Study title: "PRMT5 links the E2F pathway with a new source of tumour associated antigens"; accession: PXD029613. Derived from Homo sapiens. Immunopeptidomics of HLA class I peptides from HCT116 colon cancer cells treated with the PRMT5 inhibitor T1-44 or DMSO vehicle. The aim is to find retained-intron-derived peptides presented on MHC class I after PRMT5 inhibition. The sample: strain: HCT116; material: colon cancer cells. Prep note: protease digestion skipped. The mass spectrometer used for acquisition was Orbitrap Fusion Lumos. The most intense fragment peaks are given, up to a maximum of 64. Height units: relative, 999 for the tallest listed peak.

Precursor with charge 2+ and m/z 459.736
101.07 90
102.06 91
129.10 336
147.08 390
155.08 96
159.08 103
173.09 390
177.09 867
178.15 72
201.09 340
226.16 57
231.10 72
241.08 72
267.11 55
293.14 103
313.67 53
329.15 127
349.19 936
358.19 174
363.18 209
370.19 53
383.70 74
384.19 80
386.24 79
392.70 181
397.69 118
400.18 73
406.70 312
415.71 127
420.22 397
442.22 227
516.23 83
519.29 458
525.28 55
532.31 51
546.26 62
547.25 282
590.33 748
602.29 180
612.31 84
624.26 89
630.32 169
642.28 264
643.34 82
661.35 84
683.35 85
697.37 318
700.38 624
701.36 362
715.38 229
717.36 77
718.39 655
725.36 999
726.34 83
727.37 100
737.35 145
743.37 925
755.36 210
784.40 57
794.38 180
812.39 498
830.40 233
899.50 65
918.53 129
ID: AEQAVSRSA
Match probability: 99%
Modified residues: none | Elemental formula: C36H63N13O15 | Theoretical neutral mass: 917.4567 Da | Backbone bonds with an ion: 5 of 8 | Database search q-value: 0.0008 | Protein match: Proline-serine-threonine phosphatase-interacting protein 2 (PSTPIP2, Q9H939) | Location: 154-162 | Protein's organism: Homo sapiens | Measured neutral mass: 917.457 Da
Identified fragments:
101.07 90 imm(Q)
102.06 91 imm(E)
129.10 336 ?
147.08 390 ?
155.08 96 ?
159.08 103 y2-H2O
173.09 390 a2
177.09 867 y2
178.15 72 ?
201.09 340 b2
226.16 57 ?
231.10 72 ?
241.08 72 ?
267.11 55 ?
293.14 103 ?
313.67 53 ?
329.15 127 b3
349.19 936 ?
358.19 174 ?
363.18 209 b7-NH3++
370.19 53 ?
383.70 74 ?
384.19 80 ?
386.24 79 ?
392.70 181 ?
397.69 118 ?
400.18 73 b4
406.70 312 b8-NH3++
415.71 127 y8-NH3++
420.22 397 y4
442.22 227 ?
516.23 83 ?
519.29 458 y5
525.28 55 ?
532.31 51 ?
546.26 62 ?
547.25 282 ?
590.33 748 y6
602.29 180 ?
612.31 84 ?
624.26 89 ?
630.32 169 ?
642.28 264 ?
643.34 82 ?
661.35 84 ?
683.35 85 ?
697.37 318 ?
700.38 624 y7-H2O
701.36 362 y7-NH3
715.38 229 ?
717.36 77 ?
718.39 655 y7
725.36 999 b7-NH3
726.34 83 ?
727.37 100 ?
737.35 145 ?
743.37 925 ?
755.36 210 ?
784.40 57 ?
794.38 180 ?
812.39 498 b8-NH3
830.40 233 y8-NH3
899.50 65 ?
918.53 129 ?